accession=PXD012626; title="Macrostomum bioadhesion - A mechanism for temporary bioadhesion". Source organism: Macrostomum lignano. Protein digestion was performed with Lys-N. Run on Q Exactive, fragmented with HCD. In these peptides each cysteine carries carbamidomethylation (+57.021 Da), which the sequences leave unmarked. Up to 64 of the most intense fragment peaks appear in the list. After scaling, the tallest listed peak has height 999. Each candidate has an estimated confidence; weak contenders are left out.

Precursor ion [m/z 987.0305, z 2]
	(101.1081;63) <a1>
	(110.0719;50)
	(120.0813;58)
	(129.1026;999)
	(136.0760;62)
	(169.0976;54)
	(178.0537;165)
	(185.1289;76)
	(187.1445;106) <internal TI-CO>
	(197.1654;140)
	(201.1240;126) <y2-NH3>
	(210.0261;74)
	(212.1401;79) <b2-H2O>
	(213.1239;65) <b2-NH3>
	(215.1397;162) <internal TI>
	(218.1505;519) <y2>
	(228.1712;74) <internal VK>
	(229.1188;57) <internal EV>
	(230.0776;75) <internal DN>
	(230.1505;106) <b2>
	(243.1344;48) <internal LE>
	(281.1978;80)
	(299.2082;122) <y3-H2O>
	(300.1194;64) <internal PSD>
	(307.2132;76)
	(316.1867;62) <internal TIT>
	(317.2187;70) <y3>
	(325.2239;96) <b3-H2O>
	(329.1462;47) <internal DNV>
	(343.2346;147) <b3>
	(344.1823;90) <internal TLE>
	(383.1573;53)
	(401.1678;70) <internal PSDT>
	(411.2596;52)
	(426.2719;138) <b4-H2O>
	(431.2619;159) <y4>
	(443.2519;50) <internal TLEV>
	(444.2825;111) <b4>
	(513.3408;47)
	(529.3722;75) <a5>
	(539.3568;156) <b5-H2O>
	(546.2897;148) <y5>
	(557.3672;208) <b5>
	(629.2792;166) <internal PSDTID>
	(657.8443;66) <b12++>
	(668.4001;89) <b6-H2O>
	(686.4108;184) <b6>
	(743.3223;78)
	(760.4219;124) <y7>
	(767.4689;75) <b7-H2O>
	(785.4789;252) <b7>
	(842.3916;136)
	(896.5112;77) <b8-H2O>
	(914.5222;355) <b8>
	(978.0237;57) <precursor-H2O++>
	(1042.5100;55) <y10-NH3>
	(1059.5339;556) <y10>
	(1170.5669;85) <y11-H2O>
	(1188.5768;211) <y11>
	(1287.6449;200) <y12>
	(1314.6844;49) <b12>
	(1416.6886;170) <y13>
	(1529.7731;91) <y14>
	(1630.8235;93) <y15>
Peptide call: KTITLEVEPSDTIDNVKA - almost certain, 99%
Modified residues: none | Molecular formula: C85H145N21O32 | Calculated mass: 1972.0365 Da | Mass error: +5.1 ppm | Bond coverage: 13 of 17 | Order taken from the database: K1-T2, P9-D11, K17-A18